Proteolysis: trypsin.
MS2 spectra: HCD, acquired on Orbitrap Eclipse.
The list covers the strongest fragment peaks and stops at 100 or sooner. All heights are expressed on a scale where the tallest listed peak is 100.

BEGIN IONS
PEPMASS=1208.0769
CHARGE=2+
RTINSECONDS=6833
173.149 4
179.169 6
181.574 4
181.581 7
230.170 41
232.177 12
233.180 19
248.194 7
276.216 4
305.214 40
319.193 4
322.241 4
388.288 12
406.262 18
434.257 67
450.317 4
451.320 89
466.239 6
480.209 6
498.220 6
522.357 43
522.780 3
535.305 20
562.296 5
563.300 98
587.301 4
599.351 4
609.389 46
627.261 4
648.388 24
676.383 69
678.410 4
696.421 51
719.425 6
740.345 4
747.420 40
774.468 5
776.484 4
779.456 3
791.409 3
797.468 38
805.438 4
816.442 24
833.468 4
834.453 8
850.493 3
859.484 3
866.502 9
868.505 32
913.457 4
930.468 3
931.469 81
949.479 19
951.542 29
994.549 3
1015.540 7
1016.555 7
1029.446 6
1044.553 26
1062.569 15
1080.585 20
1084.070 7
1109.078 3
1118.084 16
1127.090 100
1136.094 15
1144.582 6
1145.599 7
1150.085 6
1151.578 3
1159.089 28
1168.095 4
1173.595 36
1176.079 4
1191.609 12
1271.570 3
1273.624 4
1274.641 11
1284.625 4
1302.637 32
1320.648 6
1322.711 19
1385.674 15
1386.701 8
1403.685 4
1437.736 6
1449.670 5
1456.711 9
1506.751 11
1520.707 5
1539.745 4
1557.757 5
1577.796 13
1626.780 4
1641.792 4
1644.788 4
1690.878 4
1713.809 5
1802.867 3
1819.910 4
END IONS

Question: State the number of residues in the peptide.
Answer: 16 residues in total.

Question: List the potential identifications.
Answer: (+304.21)-EELAS(+79.97)DLEEM(+15.99)ATSSAK(+304.21)
How sure: confident
Close rivals: none close

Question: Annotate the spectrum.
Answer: whole tag = 305.21, a1 = 406.26, b1 = 434.26, y1 = 451.32, y2 = 522.36, a2 = 535.31, b2 = 563.30, y3 = 609.39, a3 = 648.39, b3 = 676.38, y4-H2O = 678.41, y4 = 696.42, a4 = 719.43, b4 = 747.42, y5-H2O = 779.46, y5 = 797.47, b5-H3PO4 = 816.44, y6-H2O = 850.49, y6 = 868.51, b6-H3PO4 = 931.47, y7-CH4SO = 951.54, y7 = 1015.54, b6 = 1029.45, b7-H3PO4 = 1044.55, y8-CH4SO = 1080.59, y8 = 1144.58, parent-H3PO4^2 = 1159.09, b8-H3PO4 = 1173.60, parent-CH4SO^2 = 1176.08, b8 = 1271.57, y9 = 1273.62, b9-H3PO4 = 1302.64, y10-CH4SO = 1322.71, y10 = 1386.70, y11-CH4SO = 1437.74, b10-H3PO4 = 1449.67, b11-H3PO4 = 1520.71, y13-H3PO4 = 1641.79

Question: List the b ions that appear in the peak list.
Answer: b1, b2, b3, b4, b6 and b8.

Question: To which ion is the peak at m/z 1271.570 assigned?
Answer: The ion b8 gives the peak at m/z 1271.570; it corresponds to the first 8 residues (EELASDLE), charge 1+.

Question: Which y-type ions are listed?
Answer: y1, y2, y3, y4, y5, y6, y7, y8, y9 and y10.